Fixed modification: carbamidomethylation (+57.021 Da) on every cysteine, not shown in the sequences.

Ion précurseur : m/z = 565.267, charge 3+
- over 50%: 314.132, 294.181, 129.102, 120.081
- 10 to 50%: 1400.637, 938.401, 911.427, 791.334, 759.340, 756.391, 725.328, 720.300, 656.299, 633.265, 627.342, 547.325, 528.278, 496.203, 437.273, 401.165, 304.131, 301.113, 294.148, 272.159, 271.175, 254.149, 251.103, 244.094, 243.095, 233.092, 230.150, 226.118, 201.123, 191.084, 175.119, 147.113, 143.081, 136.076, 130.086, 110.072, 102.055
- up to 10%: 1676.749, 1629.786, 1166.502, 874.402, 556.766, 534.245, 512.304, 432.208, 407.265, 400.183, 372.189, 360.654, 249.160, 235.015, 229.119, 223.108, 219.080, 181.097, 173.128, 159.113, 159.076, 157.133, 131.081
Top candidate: KNEGVVEFASHSDM[Oxidation]K, probability 99%
Theoretical neutral mass: 1692.7777 Da
Intensity explained: 45%
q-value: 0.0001
From protein: Serine/arginine-rich splicing factor 5 (srsf5a, Q6TGT9)
Protein positions: 149-163
Order taken from the database: K1-E3, G4-V5, S12-D13
Assignments:
| m/z | ion |
|---|---|
| 102.055 | Imm-E |
| 110.072 | Imm-H |
| 120.081 | Imm-F |
| 129.102 | y1-H2O |
| 130.086 | y1-NH3 |
| 147.113 | y1 |
| 226.118 | b2-NH3 |
| 230.150 | y2-CH4SO |
| 294.148 | y2 |
| 301.113 | internal NEG |
| 360.654 | y6 2+ |
| 372.189 | b3 |
| 400.183 | internal NEGV |
| 432.208 | y4-CH4SO |
| 496.203 | y4 |
| 528.278 | b5 |
| 627.342 | b6 |
| 633.265 | y5 |
| 656.299 | y6-CH4SO |
| 720.300 | y6 |
| 756.391 | b7 |
| 791.334 | y7 |
| 874.402 | y8-CH4SO |
| 938.401 | y8 |
| 1166.502 | y10 |
| 1400.637 | b13 |

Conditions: Origin (species): Danio rerio. Digestion: trypsin. Analysis was carried out on Q Exactive. Multiply charged fragments may be listed at their singly charged m/z, since the data were charge-deconvoluted.